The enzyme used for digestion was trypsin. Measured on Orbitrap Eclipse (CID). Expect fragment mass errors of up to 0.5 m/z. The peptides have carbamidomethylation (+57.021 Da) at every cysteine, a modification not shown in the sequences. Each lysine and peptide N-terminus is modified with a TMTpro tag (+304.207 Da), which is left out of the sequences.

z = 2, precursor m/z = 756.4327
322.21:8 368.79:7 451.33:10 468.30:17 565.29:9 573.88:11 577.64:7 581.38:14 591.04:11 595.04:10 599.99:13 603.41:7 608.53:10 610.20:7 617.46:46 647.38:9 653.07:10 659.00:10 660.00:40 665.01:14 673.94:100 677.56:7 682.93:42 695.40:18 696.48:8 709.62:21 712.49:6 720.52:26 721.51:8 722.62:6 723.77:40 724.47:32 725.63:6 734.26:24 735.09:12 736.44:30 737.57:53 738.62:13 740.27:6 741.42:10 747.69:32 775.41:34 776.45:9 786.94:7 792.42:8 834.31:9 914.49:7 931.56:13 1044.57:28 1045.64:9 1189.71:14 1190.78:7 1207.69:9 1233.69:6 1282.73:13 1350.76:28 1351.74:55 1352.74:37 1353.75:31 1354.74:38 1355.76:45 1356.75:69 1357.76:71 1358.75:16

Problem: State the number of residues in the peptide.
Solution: Its length is 10 residues.

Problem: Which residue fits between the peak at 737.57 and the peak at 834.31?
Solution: A difference of 96.74 is observed; it matches proline (P), residue mass 97.05.

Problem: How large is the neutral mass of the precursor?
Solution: 1510.851 Da, obtained as 2 × (m/z − 1.00728).

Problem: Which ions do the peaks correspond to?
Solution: {"775.41": "y7", "1044.57": "y9 +LR", "468.30": "b1 +Y", "737.57": "b3 +LR", "834.31": "b4 +P", "573.88": "b7(2+) +PNT", "1233.69": "b8 +S", "617.46": "b8(2+)", "673.94": "b9(2+) +L", "720.52": "b3-NH3", "709.62": "a3", "581.38": "b2 or y5", "931.56": "y8 or b5", "747.69": "prec-H2O(2+)", "721.51": "b3-NH3 isotope", "738.62": "b3 isotope", "776.45": "y7 isotope"}

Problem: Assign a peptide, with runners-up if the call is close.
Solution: YLRPPNTSLF - 99%